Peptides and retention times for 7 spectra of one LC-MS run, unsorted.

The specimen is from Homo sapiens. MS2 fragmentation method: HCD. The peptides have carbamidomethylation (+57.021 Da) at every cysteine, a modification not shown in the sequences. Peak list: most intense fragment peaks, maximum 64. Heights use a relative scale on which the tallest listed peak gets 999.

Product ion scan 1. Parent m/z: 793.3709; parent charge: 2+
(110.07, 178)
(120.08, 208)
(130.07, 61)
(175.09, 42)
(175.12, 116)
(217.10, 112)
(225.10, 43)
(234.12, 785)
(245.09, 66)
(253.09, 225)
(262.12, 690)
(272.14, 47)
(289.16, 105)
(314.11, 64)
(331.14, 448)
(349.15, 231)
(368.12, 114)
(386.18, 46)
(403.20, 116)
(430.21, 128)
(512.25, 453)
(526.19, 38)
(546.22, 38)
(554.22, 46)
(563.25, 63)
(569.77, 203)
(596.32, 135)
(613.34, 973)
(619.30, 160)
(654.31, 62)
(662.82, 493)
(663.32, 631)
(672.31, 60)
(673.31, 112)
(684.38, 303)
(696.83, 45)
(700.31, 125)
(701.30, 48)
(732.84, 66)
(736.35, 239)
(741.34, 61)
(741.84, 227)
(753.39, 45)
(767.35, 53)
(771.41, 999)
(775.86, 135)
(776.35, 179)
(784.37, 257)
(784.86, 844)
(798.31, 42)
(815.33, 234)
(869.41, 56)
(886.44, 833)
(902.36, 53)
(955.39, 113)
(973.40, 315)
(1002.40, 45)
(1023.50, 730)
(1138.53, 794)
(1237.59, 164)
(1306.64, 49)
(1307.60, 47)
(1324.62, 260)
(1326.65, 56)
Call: NFSVDHDSAPLNNR (prob. 0.99)
Ion assignments: 771.41 = y(7), 613.34 = y(5), 784.86 = precursor-NH3(2+), 886.44 = y(8), 1138.53 = y(10), 234.12 = a(2), 1023.50 = y(9), 262.12 = b(2), 663.32 = y(12)(2+) 13C, 662.82 = y(12)(2+), 512.25 = y(9)(2+), 331.14 = b(3)-H2O, 973.40 = b(9), 684.38 = y(6), 1324.62 = y(12), 784.37 = precursor-H2O(2+), 736.35 = y(13)(2+), 815.33 = b(7), 349.15 = b(3), 253.09 = internal DH, 120.08 = imm. F, 569.77 = y(10)(2+), 110.07 = imm. H, 1237.59 = y(11), 619.30 = y(11)(2+), 596.32 = y(5)-NH3, 430.21 = b(4)-H2O, 700.31 = b(6), 175.12 = y(1), 403.20 = y(3), 368.12 = internal DHD, 955.39 = b(9)-H2O, 289.16 = y(2), 245.09 = b(2)-NH3, 563.25 = b(5), 654.31 = y(12)-NH3(2+), 672.31 = a(6), 869.41 = y(8)-NH3, 902.36 = b(8), 1307.60 = y(12)-NH3, 272.14 = y(2)-NH3, 386.18 = y(3)-NH3, 753.39 = y(7)-H2O, 225.10 = internal DH-CO, 798.31 = b(7)-NH3, 546.22 = b(5)-NH3
RT: 25.5 min

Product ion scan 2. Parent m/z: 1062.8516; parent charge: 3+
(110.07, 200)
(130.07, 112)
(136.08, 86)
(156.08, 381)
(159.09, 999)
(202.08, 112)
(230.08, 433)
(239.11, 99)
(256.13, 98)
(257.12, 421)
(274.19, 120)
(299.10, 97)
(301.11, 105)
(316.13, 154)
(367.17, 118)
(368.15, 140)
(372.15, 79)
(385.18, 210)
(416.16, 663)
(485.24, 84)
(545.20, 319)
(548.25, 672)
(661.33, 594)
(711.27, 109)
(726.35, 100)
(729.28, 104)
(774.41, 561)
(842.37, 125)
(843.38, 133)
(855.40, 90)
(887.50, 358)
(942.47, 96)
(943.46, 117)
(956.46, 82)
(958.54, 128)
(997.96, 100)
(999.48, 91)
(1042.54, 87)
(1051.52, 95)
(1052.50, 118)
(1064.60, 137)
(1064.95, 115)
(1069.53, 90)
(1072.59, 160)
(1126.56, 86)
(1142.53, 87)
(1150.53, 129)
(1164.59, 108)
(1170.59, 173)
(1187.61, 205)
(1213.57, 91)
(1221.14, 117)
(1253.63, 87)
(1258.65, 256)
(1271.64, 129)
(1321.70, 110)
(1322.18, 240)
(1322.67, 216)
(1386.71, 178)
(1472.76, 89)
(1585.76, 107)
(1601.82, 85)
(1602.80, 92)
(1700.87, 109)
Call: NDWETTIENFHVVETLADNAIIIYQTH (prob. 0.99)
Ion assignments: 159.09 = imm. W, 548.25 = y(4), 416.16 = b(3), 661.33 = y(5), 774.41 = y(6), 230.08 = b(2), 257.12 = y(2), 156.08 = y(1), 887.50 = y(7), 545.20 = b(4), 1258.65 = y(11), 385.18 = y(3), 1187.61 = y(10), 110.07 = imm. H, 316.13 = internal WE, 368.15 = y(3)-NH3, 1150.53 = b(20)(2+), 958.54 = y(8), 842.37 = b(7)-H2O, 367.17 = y(3)-H2O, 202.08 = a(2), 301.11 = internal ADN, 729.28 = b(6)-H2O, 239.11 = y(2)-H2O, 1472.76 = y(13), 1042.54 = y(18)(2+), 136.08 = imm. Y, 1601.82 = y(14), 372.15 = internal ADNA
RT: 56.7 min

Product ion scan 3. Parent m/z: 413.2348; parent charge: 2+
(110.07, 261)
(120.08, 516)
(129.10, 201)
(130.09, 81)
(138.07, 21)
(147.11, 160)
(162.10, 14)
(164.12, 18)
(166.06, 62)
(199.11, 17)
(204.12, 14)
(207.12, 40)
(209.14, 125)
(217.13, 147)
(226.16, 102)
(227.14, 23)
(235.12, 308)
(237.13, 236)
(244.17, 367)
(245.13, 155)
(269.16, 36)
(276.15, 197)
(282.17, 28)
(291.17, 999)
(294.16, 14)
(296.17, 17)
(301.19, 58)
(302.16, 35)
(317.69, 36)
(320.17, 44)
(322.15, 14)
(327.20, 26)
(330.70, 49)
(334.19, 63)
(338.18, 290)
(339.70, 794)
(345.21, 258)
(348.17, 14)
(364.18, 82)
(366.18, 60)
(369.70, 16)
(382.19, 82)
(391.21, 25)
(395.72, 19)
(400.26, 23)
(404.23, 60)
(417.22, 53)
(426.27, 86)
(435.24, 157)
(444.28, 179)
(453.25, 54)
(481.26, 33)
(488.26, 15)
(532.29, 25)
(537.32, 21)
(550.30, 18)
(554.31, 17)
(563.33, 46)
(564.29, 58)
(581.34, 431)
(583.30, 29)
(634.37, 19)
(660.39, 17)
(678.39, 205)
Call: FPHVTPK (prob. 0.99)
Ion assignments: 291.17 = y(5)(2+), 339.70 = y(6)(2+), 120.08 = imm. F, 581.34 = y(5), 244.17 = y(2), 235.12 = internal PH, 338.18 = internal HVT, 110.07 = imm. H, 345.21 = y(3), 237.13 = internal HV, 678.39 = y(6), 129.10 = y(1)-H2O, 444.28 = y(4), 147.11 = y(1), 435.24 = internal PHVT, 245.13 = b(2), 217.13 = a(2), 209.14 = internal HV-CO, 226.16 = y(2)-H2O, 426.27 = y(4)-H2O, 382.19 = b(3), 364.18 = b(3)-H2O, 130.09 = y(1)-NH3, 334.19 = internal PHV, 404.23 = precursor-H2O(2+), 564.29 = b(5)-H2O, 330.70 = y(6)-H2O(2+), 563.33 = y(5)-H2O, 320.17 = internal HVT-H2O, 207.12 = internal PH-CO, 481.26 = b(4), 282.17 = y(5)-H2O(2+), 327.20 = y(3)-H2O, 532.29 = internal PHVTP, 227.14 = y(2)-NH3, 660.39 = y(6)-H2O, 199.11 = internal TP
RT: 24.9 min

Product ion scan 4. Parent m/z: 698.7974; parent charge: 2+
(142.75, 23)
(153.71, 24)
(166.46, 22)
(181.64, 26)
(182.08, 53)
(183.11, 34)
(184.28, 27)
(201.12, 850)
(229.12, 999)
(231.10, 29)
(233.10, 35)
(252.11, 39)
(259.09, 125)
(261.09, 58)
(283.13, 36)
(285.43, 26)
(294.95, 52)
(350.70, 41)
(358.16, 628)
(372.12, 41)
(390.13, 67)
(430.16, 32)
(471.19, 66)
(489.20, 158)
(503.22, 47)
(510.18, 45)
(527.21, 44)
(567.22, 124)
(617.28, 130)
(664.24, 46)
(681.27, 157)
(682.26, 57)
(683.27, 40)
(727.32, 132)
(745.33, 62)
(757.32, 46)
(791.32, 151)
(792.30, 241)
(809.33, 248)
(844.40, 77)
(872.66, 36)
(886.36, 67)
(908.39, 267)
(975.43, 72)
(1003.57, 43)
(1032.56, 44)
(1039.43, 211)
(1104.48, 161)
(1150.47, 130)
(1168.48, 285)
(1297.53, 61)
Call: VEEMVQNHM[Oxidation]TY (prob. 0.99)
Ion assignments: 229.12 = b(2), 201.12 = a(2), 358.16 = b(3), 1168.48 = y(9), 908.39 = y(7), 809.33 = y(6), 792.30 = y(6)-NH3, 1039.43 = y(8), 1104.48 = y(9)-CH4SO, 489.20 = b(4), 681.27 = y(5), 791.32 = y(6)-H2O, 1150.47 = y(9)-H2O, 259.09 = internal EE, 567.22 = y(4), 975.43 = y(8)-CH4SO, 390.13 = internal EEM, 471.19 = b(4)-H2O, 1297.53 = y(10), 261.09 = internal EM, 182.08 = y(1), 503.22 = y(4)-CH4SO, 664.24 = y(5)-NH3, 372.12 = internal EEM-H2O, 252.11 = internal NH, 283.13 = y(2), 233.10 = internal EM-CO, 430.16 = y(3), 231.10 = internal EE-CO
RT: 23.1 min

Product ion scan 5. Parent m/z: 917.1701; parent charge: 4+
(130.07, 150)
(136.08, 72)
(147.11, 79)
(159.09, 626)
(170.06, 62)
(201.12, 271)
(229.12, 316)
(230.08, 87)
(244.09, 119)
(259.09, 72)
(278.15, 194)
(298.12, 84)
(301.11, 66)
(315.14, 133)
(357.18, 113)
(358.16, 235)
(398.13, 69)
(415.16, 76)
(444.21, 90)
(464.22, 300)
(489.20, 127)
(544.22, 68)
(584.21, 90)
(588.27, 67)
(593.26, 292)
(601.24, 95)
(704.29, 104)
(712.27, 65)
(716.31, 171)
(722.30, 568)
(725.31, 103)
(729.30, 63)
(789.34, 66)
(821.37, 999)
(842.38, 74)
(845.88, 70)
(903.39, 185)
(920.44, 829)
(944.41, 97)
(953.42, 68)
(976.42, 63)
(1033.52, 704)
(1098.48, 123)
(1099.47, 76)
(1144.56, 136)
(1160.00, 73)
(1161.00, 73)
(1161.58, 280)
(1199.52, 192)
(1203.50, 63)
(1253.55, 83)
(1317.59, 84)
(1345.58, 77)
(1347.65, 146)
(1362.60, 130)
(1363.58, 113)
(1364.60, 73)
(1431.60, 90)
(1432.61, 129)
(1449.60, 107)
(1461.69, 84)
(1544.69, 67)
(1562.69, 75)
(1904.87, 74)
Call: VEEMVQNHMTYSLQDVGGDANWQLVVEEGEMK (prob. 0.99)
Ion assignments: 821.37 = y(7), 920.44 = y(8), 1033.52 = y(9), 159.09 = imm. W, 722.30 = y(6), 229.12 = b(2), 464.22 = y(4), 593.26 = y(5), 1161.58 = y(10), 201.12 = a(2), 358.16 = b(3), 278.15 = y(2), 1199.52 = b(10), 903.39 = b(15)(2+), 716.31 = b(12)-H2O(2+), 1347.65 = y(11), 1144.56 = y(10)-NH3, 315.14 = internal WQ, 1362.60 = b(11), 1432.61 = b(12)-NH3, 489.20 = b(4), 1098.48 = b(9), 244.09 = internal QD, 357.18 = internal LQD, 1449.60 = b(12), 704.29 = y(6)-H2O, 725.31 = b(12)(2+), 944.41 = b(16)-NH3(2+), 444.21 = internal SLQD, 1431.60 = b(12)-H2O, 230.08 = internal GGD, 1461.69 = y(12), 147.11 = y(1), 1562.69 = b(13), 1904.87 = b(16), 1364.60 = b(24)-H2O(2+), 1160.00 = b(21)(2+), 136.08 = imm. Y, 259.09 = internal EE, 845.88 = b(14)(2+), 588.27 = b(5), 1544.69 = b(13)-H2O, 301.11 = internal DAN
RT: 59.2 min

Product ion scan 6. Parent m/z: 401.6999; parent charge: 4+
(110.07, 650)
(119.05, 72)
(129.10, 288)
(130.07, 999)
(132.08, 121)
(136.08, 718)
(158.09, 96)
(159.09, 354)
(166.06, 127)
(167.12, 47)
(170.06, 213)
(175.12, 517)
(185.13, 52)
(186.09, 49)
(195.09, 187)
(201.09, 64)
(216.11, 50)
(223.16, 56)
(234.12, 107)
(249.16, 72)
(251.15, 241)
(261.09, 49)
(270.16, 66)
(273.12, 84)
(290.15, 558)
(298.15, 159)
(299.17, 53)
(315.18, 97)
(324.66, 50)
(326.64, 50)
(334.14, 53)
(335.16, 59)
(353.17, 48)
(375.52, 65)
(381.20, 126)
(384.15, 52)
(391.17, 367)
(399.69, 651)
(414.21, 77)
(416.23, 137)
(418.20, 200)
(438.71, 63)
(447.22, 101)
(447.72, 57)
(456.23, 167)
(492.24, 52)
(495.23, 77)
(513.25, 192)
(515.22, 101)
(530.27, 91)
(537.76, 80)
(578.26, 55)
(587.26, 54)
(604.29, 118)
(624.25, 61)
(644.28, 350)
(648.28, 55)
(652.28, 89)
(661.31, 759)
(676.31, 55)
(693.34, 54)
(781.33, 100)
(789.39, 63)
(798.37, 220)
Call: KWTNYIHGWQDR (prob. 0.99)
Ion assignments: 661.31 = y(5), 136.08 = imm. Y, 399.69 = y(6)(2+), 110.07 = imm. H, 290.15 = y(2), 175.12 = y(1), 391.17 = y(6)-NH3(2+), 159.09 = imm. W, 644.28 = y(5)-NH3, 251.15 = internal IH, 798.37 = y(6), 418.20 = y(3), 513.25 = b(4)-NH3, 195.09 = internal HG, 456.23 = y(7)(2+), 298.15 = b(2)-NH3, 416.23 = b(3), 604.29 = y(4), 447.22 = y(7)-H2O(2+), 781.33 = y(6)-NH3, 315.18 = b(2), 158.09 = b(2)(2+), 530.27 = b(4), 273.12 = y(2)-NH3, 537.76 = y(8)(2+), 414.21 = internal YIH, 201.09 = y(3)-NH3(2+), 789.39 = b(6)-NH3, 447.72 = y(7)-NH3(2+), 223.16 = internal IH-CO, 676.31 = b(5)-NH3, 693.34 = b(5), 587.26 = y(4)-NH3, 492.24 = b(8)-NH3(2+)
RT: 34.2 min

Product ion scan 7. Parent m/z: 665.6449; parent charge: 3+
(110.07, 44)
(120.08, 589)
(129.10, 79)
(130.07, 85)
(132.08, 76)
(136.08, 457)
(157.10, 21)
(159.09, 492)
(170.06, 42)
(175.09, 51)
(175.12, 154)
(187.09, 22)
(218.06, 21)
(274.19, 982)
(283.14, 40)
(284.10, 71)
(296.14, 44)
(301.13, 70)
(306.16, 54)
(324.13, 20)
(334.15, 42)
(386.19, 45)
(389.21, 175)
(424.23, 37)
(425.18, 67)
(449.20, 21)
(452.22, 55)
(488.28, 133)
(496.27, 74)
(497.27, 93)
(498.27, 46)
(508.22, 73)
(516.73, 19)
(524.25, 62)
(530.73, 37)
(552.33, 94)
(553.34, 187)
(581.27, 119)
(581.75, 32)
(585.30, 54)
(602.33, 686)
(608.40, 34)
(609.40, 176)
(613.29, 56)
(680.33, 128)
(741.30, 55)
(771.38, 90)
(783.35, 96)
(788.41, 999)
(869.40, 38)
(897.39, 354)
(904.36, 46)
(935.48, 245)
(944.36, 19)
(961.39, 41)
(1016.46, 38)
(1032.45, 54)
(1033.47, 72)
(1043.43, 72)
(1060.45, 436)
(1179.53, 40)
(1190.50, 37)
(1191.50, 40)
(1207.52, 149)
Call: VTGHEVCNYFWNVDVR (prob. 0.99)
Ion assignments: 788.41 = y(6), 274.19 = y(2), 602.33 = y(5), 120.08 = imm. F, 159.09 = imm. W, 136.08 = imm. Y, 1060.45 = b(9), 897.39 = b(8), 935.48 = y(7), 389.21 = y(3), 175.12 = y(1), 1207.52 = b(10), 488.28 = y(4), 783.35 = b(7), 771.38 = y(6)-NH3, 1043.43 = b(9)-NH3, 301.13 = internal WN, 425.18 = internal NYF, 524.25 = b(5), 1032.45 = a(9), 585.30 = y(5)-NH3, 306.16 = internal FW-CO, 386.19 = y(6)-NH3(2+), 296.14 = internal TGH, 110.07 = imm. H, 334.15 = internal FW, 1179.53 = a(10), 1191.50 = b(10)-NH3 13C, 869.40 = y(13)(2+), 1190.50 = b(10)-NH3, 530.73 = b(9)(2+), 449.20 = b(8)(2+), 324.13 = internal GHE
RT: 60.6 min